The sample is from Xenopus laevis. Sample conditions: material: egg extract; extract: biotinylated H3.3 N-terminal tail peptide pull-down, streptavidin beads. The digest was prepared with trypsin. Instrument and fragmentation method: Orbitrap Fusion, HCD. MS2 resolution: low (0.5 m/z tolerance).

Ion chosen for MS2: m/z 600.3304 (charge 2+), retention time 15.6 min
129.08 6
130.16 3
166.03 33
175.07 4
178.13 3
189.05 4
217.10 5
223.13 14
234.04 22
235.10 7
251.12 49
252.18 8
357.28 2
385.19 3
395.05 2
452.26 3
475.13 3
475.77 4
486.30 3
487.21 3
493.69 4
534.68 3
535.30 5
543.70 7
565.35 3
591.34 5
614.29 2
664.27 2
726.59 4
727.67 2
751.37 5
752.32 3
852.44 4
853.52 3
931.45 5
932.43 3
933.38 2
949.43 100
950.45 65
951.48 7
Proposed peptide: IHPTSVIGGYR
Assignment confidence: firm
Not ruled out: none close
Mods: none | Formula: C54H86N16O15 | Calculated mass: 1198.6459 Da | Mass error: +0.3 ppm | Explained intensity: 69% | Cleavages seen: 8 of 10 | Residues the ladder does not order: I1-H2, G9-Y10
Fragment ions: y1 175.07, y3 395.05, y4 452.26, y5 565.35, y6 664.27, y7 751.37, y8 852.44, y9 949.43, b2 251.12, y9-H2O 931.45, b2-NH3 234.04, a2 223.13, precursor-H2O++ 591.34, y7 13C 752.32, y9 13C 950.45